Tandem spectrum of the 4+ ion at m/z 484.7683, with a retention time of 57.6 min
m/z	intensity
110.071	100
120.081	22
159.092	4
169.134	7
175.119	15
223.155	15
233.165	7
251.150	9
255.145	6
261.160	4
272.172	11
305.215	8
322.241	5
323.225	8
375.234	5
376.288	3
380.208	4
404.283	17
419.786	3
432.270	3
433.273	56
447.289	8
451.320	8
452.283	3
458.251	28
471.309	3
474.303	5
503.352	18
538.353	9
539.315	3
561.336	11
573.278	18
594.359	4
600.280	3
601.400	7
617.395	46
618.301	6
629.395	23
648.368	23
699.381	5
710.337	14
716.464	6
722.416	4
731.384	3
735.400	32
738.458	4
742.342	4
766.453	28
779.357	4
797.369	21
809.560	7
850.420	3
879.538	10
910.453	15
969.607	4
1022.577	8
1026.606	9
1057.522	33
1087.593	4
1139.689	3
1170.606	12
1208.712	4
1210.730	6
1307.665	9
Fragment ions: y1 +R (175.12), y2 +P (272.17), y3 +W (458.25), y4 +D (573.28), y5 +H (710.34), y6 +S (797.37), y7 +L (910.45), y8 +F (1057.52), y9 +I (1170.61), y10 +H (1307.67), b1 +[+304.2071]-Q (433.27), b3 +PV (629.40), b4 +H (766.45), b5 +I (879.54), b6 +F (1026.61), b7 +L (1139.69), y2-NH3 (255.15), y6-H2O (779.36), b8-H2O (1208.71), a3 (601.40), a4 (738.46), internal HI-CO (223.16), internal IF-CO (233.17), internal HI (251.15), internal IF (261.16), immonium H (110.07), immonium F (120.08), immonium W (159.09), cleaved tag (305.22)
First choice: [+304.2071]-QPVHIFLSHDWPR (99%)
Modifications: a TMTpro tag on the N-terminus; Intensity explained: 63%; Bonds covered: 11 of 12; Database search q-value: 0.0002; Protein match: Lariat debranching enzyme (Dbr1, A6I2E0); Residues: 166-178; Taxon: Rattus norvegicus; Precursor neutral mass: 1935.044 Da; Order not shown by the fragments: P2-V3

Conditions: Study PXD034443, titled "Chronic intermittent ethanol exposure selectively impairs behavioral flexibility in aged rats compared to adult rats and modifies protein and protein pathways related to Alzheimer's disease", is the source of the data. Biological source: Rattus norvegicus. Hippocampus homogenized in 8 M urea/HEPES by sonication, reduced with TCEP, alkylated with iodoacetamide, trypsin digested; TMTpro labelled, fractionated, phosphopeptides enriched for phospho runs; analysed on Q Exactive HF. Sample details: material: hippocampus; time: aged (70 weeks old at start); tmt mix: ethanol gavage and water gavage rats; fraction: 12. Proteolysis was carried out with trypsin. The measurements were made on Q Exactive HF.